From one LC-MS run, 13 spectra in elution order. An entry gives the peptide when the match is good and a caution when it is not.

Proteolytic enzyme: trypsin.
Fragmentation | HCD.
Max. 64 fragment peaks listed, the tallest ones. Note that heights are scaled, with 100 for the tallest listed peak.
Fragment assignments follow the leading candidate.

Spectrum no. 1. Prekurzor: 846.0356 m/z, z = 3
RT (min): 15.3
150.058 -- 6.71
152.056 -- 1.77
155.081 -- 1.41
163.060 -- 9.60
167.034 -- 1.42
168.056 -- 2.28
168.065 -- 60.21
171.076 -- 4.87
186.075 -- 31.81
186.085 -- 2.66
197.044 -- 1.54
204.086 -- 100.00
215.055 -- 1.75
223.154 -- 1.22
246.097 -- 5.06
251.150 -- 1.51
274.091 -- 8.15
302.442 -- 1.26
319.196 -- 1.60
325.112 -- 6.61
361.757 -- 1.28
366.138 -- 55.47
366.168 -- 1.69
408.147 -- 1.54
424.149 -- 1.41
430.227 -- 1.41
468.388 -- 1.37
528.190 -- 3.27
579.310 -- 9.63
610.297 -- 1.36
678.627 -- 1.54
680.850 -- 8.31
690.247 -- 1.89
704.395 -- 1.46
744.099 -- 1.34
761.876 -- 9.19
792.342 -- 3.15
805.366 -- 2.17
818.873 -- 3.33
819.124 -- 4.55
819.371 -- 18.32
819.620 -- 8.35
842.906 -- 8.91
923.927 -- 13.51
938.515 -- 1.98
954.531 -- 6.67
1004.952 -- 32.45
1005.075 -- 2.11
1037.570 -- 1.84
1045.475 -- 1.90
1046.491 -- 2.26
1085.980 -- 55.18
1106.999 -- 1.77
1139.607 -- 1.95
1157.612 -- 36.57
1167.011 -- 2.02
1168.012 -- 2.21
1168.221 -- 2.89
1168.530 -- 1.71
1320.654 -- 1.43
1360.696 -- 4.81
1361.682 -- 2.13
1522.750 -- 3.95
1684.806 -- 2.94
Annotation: y3 319.196; y7 704.395; b2 251.150; a2 223.154; ox HexNAc-2H2O 168.065; ox HexNAc-H2O 186.075; ox HexNAc 204.086; ox HexHexNAc 366.138; ox Hex2HexNAc 528.190; Y1²⁺ 579.310; Y2²⁺ 680.850; Y3²⁺ 761.876; Y4²⁺ 842.906; Y5²⁺ 923.927; Y0 954.531; Y1 1157.612; Y2 1360.696; Y3 1522.750; Y4 1684.806
Best match: HLN[+1581.5551]GTITAK, 0.90

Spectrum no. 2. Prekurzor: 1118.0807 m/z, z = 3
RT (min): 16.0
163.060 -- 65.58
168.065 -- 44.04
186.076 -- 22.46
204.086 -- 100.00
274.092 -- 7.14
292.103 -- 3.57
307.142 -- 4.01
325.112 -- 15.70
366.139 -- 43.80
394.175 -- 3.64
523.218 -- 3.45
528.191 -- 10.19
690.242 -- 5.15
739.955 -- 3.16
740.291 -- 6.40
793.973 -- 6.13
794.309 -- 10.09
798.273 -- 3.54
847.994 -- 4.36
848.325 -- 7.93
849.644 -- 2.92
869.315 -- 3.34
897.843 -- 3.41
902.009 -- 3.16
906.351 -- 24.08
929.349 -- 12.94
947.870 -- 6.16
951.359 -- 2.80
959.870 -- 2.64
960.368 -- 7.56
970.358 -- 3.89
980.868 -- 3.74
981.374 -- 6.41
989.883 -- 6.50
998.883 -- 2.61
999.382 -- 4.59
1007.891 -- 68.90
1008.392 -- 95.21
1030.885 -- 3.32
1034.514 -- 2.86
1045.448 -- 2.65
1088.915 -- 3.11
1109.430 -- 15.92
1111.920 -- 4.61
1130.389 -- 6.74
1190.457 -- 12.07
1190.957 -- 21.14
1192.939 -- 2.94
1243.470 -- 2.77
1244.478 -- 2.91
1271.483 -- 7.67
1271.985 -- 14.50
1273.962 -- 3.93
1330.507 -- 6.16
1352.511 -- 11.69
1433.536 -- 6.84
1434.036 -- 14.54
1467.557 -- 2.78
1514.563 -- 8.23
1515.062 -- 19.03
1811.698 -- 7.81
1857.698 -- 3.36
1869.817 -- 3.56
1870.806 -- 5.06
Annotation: y2 307.142; y3 394.175; y4 523.218; y6 798.273; y7 869.315; y8 970.358; y9 1130.389; y10 1243.470; y11 1330.507; y12 1467.557; b11-H2O 1271.483; ox HexNAc-2H2O 168.065; ox HexNAc-H2O 186.076; ox HexNAc 204.086; ox HexHexNAc 366.139; ox Hex2HexNAc 528.191; Y2³⁺ 739.955; Y3³⁺ 793.973; Y4³⁺ 847.994; Y5³⁺ 902.009; Y0²⁺ 906.351; Y1²⁺ 1007.891; Y2²⁺ 1109.430; Y3²⁺ 1190.457; Y5²⁺ 1352.511; Y0 1811.698; Y2³⁺ iso1 740.291; Y3³⁺ iso1 794.309; Y4³⁺ iso1 848.325; Y1²⁺ iso1 1008.392; Y3²⁺ iso1 1190.957; y10 iso1 1244.478
Best match: NETHSIC[+57.0215]TAC[+57.0215]DESC[+57.0215]K, glycosylated (about 1541 Da of glycan, composition uncertain), 0.90

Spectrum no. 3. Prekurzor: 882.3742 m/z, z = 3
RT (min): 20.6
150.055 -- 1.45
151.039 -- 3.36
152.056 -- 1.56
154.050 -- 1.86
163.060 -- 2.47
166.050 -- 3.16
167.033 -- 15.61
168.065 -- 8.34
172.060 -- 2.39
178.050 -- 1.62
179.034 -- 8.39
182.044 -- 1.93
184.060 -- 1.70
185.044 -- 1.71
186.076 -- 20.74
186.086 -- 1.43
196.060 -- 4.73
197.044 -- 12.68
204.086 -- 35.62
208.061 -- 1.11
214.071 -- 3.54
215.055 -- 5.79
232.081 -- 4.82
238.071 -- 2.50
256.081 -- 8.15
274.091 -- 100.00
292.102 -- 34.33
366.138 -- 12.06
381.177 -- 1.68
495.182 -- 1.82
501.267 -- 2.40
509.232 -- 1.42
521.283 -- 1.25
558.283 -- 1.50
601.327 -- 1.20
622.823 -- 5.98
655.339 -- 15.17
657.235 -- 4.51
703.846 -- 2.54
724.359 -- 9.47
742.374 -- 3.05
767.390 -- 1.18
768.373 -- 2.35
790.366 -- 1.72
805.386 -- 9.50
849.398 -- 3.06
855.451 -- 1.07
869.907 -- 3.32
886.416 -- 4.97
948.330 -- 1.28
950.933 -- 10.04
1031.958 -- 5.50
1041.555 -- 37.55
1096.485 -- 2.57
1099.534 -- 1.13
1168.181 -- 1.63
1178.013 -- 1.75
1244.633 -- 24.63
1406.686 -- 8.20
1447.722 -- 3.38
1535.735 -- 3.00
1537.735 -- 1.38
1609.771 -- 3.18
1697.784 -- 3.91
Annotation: y4 501.267; y5 558.283; y6 655.339; y7 742.374; y8 855.451; b8 767.390; y7-H2O 724.359; ox HexNAc-2H2O 168.065; ox HexNAc-H2O 186.076; ox HexNAc 204.086; ox NeuAc-H2O 274.091; ox NeuAc 292.102; ox HexHexNAc 366.138; Y0²⁺ 521.283; Y1²⁺ 622.823; ox HexHexNAcNeuAc 657.235; Y0 1041.555; Y1 1244.633; int PGPE 381.177; int PGPEQ 509.232
Best match: VSLSPGPEQK plus O-linked sugar of composition HexNAc2Hex2NeuAc3 (+1603.551 Da), site not determined, 0.90

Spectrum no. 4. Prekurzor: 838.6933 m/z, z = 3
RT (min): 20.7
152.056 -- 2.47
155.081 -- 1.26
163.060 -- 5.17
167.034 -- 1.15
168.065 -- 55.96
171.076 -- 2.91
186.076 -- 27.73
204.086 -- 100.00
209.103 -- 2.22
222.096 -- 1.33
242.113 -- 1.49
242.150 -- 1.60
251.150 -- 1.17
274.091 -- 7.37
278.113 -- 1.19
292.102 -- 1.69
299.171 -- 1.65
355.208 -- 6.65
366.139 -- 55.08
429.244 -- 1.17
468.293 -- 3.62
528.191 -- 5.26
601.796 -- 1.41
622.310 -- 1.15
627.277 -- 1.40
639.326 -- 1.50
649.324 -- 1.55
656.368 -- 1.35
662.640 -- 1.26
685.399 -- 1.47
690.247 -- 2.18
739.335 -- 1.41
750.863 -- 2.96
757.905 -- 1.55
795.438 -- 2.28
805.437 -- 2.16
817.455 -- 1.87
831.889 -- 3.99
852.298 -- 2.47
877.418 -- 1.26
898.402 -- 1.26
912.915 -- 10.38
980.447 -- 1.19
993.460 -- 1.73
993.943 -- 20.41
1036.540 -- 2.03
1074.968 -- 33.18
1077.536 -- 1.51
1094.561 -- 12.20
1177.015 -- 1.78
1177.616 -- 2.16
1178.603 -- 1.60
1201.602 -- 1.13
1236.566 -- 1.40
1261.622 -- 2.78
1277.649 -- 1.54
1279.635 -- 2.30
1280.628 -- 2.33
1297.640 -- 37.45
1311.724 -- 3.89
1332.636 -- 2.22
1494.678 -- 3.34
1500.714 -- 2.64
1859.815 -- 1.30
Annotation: y3 355.208; y4 468.293; y7 817.455; b2 278.113; b5 627.277; b7 877.418; ox HexNAc-2H2O 168.065; ox HexNAc-H2O 186.076; ox HexNAc 204.086; ox HexHexNAc 366.139; ox Hex2HexNAc 528.191; Y1²⁺ 649.324; Y2²⁺ 750.863; Y3²⁺ 831.889; Y4²⁺ 912.915; Y5²⁺ 993.943; Y0 1094.561; Y1 1297.640; Y2 1500.714; int HA 209.103; int IH 251.150
Best match: NYSYVIHAK, glycosylated (about 1420 Da of glycan, composition uncertain), 0.90

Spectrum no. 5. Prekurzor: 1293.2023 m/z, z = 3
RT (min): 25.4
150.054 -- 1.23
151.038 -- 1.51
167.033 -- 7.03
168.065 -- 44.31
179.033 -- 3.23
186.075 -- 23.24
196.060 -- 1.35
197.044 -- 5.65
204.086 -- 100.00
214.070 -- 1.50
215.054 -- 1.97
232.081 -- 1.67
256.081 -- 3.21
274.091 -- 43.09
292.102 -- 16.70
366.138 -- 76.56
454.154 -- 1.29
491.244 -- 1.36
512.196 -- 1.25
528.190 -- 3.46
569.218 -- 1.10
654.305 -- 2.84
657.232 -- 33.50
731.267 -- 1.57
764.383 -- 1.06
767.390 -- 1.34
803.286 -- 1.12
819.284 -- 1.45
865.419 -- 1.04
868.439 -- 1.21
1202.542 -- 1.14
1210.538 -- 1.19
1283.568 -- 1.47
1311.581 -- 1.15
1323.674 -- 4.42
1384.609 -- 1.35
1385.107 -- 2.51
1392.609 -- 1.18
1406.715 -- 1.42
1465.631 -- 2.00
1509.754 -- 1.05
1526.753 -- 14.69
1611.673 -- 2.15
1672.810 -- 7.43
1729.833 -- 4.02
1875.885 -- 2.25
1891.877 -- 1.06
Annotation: y4 491.244; y5 654.305; y6 767.390; y7 868.439; ox HexNAc-2H2O 168.065; ox HexNAc-H2O 186.075; ox HexNAc 204.086; ox NeuAc-H2O 274.091; ox NeuAc 292.102; ox HexHexNAc 366.138; ox HexHexNAcFuc 512.196; ox Hex2HexNAc 528.190; ox HexHexNAcNeuAc 657.232; Y2²⁺ 865.419; Y0 1323.674; Y1 1526.753; Y1+Fuc 1672.810; Y2 1729.833; Y2+Fuc 1875.885; Y3 1891.877
Best match: IVN[+2553.9097]ETLYENTK, 0.90

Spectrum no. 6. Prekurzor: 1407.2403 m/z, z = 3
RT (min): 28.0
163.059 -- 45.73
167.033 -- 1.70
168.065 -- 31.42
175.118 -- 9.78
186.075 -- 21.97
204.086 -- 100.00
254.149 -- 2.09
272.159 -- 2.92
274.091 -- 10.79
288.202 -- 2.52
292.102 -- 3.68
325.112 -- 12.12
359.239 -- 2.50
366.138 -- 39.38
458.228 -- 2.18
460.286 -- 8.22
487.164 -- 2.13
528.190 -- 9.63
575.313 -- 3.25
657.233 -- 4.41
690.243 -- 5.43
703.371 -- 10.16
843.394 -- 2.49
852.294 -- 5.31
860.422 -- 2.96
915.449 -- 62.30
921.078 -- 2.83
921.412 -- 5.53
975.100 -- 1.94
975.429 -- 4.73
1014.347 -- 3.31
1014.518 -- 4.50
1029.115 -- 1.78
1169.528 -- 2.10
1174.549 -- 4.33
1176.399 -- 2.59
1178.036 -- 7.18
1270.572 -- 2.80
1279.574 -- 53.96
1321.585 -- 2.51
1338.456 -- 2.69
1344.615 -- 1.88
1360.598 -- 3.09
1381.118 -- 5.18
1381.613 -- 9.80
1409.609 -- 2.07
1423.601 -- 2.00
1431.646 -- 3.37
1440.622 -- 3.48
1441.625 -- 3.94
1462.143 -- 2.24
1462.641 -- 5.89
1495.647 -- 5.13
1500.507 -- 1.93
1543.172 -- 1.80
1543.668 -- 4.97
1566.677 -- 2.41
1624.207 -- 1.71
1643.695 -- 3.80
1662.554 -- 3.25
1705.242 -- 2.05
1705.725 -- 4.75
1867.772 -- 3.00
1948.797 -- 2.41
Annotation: y1 175.118; y2 288.202; y3 359.239; y4 460.286; y5 575.313; y6 703.371; y8 915.449; y8²⁺ 458.228; y9 1014.518; y10 1174.549; y11 1321.585; y13 1495.647; y14 1566.677; b3 272.159; b8 860.422; b13 1440.622; y12-CH4SO 1344.615; y13-CH4SO 1431.646; b3-H2O 254.149; b8-NH3 843.394; b13-NH3 1423.601; ox HexNAc-2H2O 168.065; ox HexNAc-H2O 186.075; ox HexNAc 204.086; ox HexHexNAc 366.138; ox Hex2HexNAc 528.190; Y2³⁺ 921.078; Y3³⁺ 975.100; Y4³⁺ 1029.115; Y0²⁺ 1178.036; Y1²⁺ 1279.574; Y2²⁺ 1381.118; Y3²⁺ 1462.143; Y4²⁺ 1543.172; Y2³⁺ iso1 921.412; Y3³⁺ iso1 975.429; Y2²⁺ iso1 1381.613; b13 iso1 1441.625; Y3²⁺ iso1 1462.641; Y4²⁺ iso1 1543.668
Best match: GLTFQQNASSM[+15.9949]C[+57.0215]VPDQDTAIR plus an N-glycan near 1865 Da; its composition is open, 0.90

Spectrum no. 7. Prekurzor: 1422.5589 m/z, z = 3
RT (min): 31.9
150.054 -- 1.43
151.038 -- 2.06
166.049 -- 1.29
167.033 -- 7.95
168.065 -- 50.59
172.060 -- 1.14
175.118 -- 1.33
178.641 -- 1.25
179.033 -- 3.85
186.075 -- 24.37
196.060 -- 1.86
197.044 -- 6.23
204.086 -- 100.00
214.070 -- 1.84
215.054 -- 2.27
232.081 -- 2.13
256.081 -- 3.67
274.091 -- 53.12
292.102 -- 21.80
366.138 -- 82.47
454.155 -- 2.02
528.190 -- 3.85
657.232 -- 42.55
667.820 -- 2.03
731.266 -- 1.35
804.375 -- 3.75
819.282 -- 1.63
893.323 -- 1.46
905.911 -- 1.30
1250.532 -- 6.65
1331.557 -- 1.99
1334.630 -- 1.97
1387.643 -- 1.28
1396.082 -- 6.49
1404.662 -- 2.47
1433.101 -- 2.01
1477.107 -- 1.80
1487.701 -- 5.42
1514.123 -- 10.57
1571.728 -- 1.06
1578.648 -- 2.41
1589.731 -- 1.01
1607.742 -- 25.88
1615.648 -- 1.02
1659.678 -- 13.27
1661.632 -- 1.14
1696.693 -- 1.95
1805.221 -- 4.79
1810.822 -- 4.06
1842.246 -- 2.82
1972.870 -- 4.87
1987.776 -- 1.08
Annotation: none made
Best match: none found

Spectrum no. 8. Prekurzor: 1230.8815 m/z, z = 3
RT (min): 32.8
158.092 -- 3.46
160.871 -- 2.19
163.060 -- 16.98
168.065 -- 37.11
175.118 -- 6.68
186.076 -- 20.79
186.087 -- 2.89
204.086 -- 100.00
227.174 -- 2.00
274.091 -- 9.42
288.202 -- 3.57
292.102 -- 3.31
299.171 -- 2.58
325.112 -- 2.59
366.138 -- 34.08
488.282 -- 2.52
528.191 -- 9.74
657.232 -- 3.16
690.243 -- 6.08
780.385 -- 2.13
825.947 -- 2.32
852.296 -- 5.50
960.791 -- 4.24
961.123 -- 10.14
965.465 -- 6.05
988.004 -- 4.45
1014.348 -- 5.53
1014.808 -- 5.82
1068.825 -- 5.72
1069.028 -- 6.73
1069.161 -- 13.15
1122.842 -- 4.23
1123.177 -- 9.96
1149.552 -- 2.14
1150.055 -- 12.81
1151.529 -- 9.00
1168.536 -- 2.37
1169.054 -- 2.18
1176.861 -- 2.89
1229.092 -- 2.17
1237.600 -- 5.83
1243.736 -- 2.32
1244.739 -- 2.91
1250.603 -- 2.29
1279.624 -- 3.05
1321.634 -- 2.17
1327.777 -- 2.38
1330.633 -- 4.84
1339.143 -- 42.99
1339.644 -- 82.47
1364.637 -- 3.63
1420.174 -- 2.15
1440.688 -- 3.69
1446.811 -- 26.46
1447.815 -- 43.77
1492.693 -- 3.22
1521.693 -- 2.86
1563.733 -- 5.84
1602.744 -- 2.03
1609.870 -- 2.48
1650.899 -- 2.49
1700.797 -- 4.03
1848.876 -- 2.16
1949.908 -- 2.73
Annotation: y1 175.118; y2 288.202; y4 488.282; y6 780.385; y9 965.465; y11 1151.529; y12 1250.603; y13 1364.637; y14 1492.693; y15 1563.733; y16 1700.797; b2 186.087; b3 299.171; a2 158.092; ox HexNAc-2H2O 168.065; ox HexNAc-H2O 186.076; ox HexNAc 204.086; ox HexHexNAc 366.138; ox Hex2HexNAc 528.191; Y2³⁺ 960.791; Y3³⁺ 1014.808; Y4³⁺ 1068.825; Y5³⁺ 1122.842; Y0²⁺ 1237.600; Y1²⁺ 1339.143; Y2²⁺ 1440.688; Y4²⁺ 1602.744; Y2³⁺ iso1 961.123; Y4³⁺ iso1 1069.161; Y5³⁺ iso1 1123.177; Y1²⁺ iso1 1339.644
Best match: NALNLTFHAQNVGEGGAYEAELR with an N-glycan of about 1216 Da, composition not settled, 0.90

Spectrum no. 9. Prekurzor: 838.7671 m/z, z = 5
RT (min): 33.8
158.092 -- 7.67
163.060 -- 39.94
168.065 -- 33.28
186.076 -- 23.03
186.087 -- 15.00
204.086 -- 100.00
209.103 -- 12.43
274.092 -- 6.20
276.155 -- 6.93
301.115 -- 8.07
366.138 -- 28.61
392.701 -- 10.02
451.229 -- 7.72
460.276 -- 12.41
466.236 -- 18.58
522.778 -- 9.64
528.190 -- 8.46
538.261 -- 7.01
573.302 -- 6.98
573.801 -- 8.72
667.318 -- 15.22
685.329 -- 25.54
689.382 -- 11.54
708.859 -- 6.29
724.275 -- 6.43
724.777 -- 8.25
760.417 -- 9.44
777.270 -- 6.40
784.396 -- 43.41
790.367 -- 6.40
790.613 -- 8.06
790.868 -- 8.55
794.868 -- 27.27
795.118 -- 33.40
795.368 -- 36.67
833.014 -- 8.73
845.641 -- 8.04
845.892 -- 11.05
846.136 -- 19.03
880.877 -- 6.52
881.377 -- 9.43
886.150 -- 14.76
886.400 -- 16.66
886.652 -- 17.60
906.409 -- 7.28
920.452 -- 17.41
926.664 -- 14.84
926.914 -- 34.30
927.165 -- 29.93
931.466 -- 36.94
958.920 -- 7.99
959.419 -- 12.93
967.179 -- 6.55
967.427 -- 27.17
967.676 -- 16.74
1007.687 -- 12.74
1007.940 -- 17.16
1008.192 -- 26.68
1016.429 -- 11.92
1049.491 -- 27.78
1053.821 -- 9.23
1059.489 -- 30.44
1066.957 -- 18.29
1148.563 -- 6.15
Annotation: b2 209.103; b4 451.229; b5 538.261; b6 685.329; b7 784.396; b7²⁺ 392.701; b8 931.466; b8²⁺ 466.236; b9²⁺ 522.778; b10²⁺ 573.302; b13²⁺ 708.859; y1-NH3 158.092; y8-CH4SO 906.409; b6-H2O 667.318; ox HexNAc-2H2O 168.065; ox HexNAc-H2O 186.076; ox HexNAc 204.086; ox HexHexNAc 366.138; ox Hex2HexNAc 528.190; Y1⁴⁺ 794.868; Y2⁴⁺ 845.641; Y3⁴⁺ 886.150; Y4⁴⁺ 926.664; Y5⁴⁺ 967.179; Y1³⁺ 1059.489; b10²⁺ iso1 573.801; Y1⁴⁺ iso1 795.118; Y1⁴⁺ iso2 795.368; Y2⁴⁺ iso1 845.892; Y2⁴⁺ iso2 846.136; Y3⁴⁺ iso1 886.400; Y3⁴⁺ iso2 886.652; Y4⁴⁺ iso1 926.914; Y4⁴⁺ iso2 927.165; Y5⁴⁺ iso1 967.427; Y5⁴⁺ iso2 967.676
Best match: HAELSFVFLTDGVTGN[+1216.4229]DSLHESAHSM[+15.9949]R, 0.90

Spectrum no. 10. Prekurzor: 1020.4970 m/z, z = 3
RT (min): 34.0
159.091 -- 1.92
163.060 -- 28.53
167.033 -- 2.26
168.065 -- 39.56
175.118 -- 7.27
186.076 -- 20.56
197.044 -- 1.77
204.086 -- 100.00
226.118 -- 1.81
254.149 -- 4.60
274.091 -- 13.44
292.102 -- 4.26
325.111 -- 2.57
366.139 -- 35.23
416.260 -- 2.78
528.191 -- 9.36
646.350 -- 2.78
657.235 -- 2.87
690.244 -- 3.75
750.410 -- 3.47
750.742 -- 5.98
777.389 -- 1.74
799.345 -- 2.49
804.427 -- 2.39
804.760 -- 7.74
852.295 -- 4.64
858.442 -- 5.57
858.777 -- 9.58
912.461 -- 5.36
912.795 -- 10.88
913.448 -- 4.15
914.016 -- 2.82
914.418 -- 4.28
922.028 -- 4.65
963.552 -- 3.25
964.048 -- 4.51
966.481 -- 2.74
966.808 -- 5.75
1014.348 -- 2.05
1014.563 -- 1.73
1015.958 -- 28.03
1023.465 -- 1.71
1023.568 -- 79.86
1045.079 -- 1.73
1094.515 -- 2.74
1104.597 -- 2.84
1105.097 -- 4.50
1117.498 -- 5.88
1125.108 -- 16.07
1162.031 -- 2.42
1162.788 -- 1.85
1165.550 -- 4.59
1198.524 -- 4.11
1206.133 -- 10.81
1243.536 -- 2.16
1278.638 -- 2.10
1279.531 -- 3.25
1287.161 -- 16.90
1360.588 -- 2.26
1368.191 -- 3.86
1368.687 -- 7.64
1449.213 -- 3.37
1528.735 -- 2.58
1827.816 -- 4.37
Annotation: none made
Best match: unidentified

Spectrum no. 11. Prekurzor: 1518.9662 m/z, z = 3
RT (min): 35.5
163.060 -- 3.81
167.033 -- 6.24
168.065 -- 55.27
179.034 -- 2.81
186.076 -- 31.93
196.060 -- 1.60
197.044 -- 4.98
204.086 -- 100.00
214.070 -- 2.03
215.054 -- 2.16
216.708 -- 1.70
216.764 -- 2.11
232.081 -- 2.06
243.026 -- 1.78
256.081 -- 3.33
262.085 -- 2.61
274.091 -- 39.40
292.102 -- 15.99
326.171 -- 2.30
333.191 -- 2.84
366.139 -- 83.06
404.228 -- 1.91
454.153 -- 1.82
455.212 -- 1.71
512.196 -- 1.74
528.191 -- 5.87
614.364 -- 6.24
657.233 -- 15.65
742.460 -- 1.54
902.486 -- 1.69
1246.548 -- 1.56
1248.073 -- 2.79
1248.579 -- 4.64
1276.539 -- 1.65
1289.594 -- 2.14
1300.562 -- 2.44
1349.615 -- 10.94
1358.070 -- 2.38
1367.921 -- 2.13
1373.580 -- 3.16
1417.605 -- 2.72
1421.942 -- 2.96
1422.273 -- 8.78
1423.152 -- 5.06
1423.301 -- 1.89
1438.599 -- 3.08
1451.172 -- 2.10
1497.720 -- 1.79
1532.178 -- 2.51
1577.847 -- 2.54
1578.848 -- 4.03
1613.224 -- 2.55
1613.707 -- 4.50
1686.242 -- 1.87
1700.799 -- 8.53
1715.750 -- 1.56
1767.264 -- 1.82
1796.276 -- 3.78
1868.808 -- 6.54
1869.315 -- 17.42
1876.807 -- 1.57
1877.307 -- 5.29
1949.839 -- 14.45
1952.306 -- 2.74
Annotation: y2 333.191; y3 404.228; y5 614.364; y6 742.460; y7 902.486; b2 262.085; ox HexNAc-2H2O 168.065; ox HexNAc-H2O 186.076; ox HexNAc 204.086; ox NeuAc-H2O 274.091; ox NeuAc 292.102; ox HexHexNAc 366.139; ox HexHexNAcFuc 512.196; ox Hex2HexNAc 528.191; ox HexHexNAcNeuAc 657.233; Y0²⁺ 1248.073; Y1²⁺ 1349.615; Y3²⁺ 1532.178; int PLD 326.171; int PLDE 455.212; Y0²⁺ iso1 1248.579
Best match: TC[+57.0215]PLDEFQC[+57.0215]N[+2059.7349]NTLC[+57.0215]KPLAWK, 0.90

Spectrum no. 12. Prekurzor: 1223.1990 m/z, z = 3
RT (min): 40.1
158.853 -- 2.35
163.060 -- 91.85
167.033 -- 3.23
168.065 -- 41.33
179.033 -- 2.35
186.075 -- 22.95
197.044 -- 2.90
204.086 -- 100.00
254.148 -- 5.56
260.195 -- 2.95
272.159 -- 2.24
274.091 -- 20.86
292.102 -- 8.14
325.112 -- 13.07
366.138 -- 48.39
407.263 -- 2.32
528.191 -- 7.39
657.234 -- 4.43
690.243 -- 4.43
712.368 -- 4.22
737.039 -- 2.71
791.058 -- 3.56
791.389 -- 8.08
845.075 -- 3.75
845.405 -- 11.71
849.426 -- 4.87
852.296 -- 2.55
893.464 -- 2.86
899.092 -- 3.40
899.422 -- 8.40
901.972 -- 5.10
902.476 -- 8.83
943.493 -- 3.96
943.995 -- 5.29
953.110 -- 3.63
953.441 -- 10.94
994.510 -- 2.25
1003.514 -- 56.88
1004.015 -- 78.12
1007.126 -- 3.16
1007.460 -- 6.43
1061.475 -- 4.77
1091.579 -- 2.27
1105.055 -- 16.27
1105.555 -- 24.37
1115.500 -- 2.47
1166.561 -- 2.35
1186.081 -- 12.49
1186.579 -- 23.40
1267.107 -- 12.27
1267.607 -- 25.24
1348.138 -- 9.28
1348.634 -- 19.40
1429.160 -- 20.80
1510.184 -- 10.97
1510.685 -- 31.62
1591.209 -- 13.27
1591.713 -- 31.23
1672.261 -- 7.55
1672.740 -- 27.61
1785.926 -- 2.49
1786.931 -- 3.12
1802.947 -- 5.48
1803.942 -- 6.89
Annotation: y2 260.195; y3 407.263; y6 712.368; y7 849.426; b3 272.159; b10 1091.579; b3-H2O 254.148; ox HexNAc-2H2O 168.065; ox HexNAc-H2O 186.075; ox HexNAc 204.086; ox HexHexNAc 366.138; ox Hex2HexNAc 528.191; Y2³⁺ 737.039; Y3³⁺ 791.058; Y4³⁺ 845.075; Y5³⁺ 899.092; Y0²⁺ 901.972; Y1²⁺ 1003.514; Y2²⁺ 1105.055; Y3²⁺ 1186.081; Y4²⁺ 1267.107; Y5²⁺ 1348.138; Y0 1802.947; Y3³⁺ iso1 791.389; Y5³⁺ iso1 899.422; Y0²⁺ iso1 902.476; Y1²⁺ iso1 1004.015; Y2²⁺ iso1 1105.555; Y3²⁺ iso1 1186.579; Y4²⁺ iso1 1267.607; Y5²⁺ iso1 1348.634; Y0 iso1 1803.942
Best match: LSALDNLLNHSSMFLK, glycosylated (about 1865 Da of glycan, composition uncertain), 0.90

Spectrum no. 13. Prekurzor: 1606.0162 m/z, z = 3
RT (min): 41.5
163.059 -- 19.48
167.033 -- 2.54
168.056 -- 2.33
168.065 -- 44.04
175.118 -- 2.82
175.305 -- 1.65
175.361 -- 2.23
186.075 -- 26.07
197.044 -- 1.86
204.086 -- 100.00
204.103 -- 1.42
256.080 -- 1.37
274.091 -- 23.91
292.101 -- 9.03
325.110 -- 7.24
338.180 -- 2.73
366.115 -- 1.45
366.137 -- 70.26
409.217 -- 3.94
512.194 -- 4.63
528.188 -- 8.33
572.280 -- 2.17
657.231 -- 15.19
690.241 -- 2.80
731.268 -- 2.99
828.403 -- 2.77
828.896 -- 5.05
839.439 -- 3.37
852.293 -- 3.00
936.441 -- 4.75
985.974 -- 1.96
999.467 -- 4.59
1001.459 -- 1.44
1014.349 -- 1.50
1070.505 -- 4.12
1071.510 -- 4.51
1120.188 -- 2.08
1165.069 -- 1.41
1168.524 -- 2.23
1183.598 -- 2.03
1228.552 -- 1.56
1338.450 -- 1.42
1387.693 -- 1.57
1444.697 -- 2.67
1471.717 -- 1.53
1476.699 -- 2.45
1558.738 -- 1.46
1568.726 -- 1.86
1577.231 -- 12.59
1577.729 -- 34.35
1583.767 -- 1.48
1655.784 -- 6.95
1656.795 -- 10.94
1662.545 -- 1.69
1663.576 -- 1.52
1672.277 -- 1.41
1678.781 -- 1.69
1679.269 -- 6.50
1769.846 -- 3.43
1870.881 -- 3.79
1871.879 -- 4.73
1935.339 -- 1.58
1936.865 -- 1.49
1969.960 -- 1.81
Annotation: y1 175.118; y2 338.180; y3 409.217; y4 572.280; y7 839.439; y8 999.467; y9 1070.505; y10 1183.598; y13 1444.697; y14 1558.738; y15 1655.784; y15²⁺ 828.403; y16 1769.846; y17 1870.881; y18 1969.960; ox HexNAc-2H2O 168.065; ox HexNAc-H2O 186.075; ox HexNAc 204.086; ox HexHexNAc 366.137; ox Hex2HexNAc 528.188; Y1²⁺ 1577.231; Y2²⁺ 1678.781; y9 iso1 1071.510; Y1²⁺ iso1 1577.729; y15 iso1 1656.795; Y2²⁺ iso1 1679.269; y17 iso1 1871.879
Best match: ENMTFGSTLVTNPNGGFLAC[+57.0215]GPLYAYR carrying about 1865 Da of N-glycan of unsettled composition, taking the precursor as the M+1 isotope peak, 0.90